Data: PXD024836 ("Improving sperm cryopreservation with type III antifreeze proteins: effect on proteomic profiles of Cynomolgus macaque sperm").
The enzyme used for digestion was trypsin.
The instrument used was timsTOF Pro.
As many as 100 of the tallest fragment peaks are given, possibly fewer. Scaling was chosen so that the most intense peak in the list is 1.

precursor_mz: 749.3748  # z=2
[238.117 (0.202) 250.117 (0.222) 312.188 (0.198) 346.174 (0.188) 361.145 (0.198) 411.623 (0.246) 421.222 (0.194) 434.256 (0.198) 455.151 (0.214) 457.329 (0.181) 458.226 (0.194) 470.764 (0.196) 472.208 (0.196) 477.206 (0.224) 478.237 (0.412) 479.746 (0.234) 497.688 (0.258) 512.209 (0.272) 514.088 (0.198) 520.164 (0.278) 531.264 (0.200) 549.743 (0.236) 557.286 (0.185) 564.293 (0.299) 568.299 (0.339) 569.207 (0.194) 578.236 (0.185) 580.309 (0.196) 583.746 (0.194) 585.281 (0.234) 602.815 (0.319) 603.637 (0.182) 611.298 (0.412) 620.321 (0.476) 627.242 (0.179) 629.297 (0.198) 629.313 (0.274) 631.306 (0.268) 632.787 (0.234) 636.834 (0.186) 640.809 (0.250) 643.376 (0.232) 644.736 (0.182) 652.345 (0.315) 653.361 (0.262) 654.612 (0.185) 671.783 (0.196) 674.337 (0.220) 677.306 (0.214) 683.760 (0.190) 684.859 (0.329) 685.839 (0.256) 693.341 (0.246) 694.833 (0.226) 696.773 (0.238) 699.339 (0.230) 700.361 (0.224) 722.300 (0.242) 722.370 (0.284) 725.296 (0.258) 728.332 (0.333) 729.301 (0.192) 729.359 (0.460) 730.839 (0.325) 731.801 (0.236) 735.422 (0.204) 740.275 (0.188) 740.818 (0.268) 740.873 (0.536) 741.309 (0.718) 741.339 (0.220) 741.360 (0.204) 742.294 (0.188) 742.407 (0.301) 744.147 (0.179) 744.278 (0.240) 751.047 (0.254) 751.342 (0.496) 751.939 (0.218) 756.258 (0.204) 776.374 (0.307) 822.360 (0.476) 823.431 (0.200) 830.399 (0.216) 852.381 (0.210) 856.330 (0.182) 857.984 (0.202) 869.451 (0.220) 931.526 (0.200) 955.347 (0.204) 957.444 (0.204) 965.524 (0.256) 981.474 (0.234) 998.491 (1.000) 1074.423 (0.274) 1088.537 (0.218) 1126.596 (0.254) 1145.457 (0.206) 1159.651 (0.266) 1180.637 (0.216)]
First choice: EEIKEFAAGYNVK
Est. probability: 0.99
Mods: none; Molecular formula: C68H104N16O22; Theoretical neutral mass: 1496.7511 Da; Backbone bonds with an ion: 6 of 12; Precursor neutral mass: 1496.735 Da; Termini: one end was not made by the enzyme
Fragment matches:
580.309  y5
611.298  b5-H2O
629.313  b5
684.859  y12++
722.370  y7
740.873  prec-NH3++
776.374  b6
830.399  b7-NH3
869.451  y8
981.474  y9-NH3
998.491  y9
1126.596  y10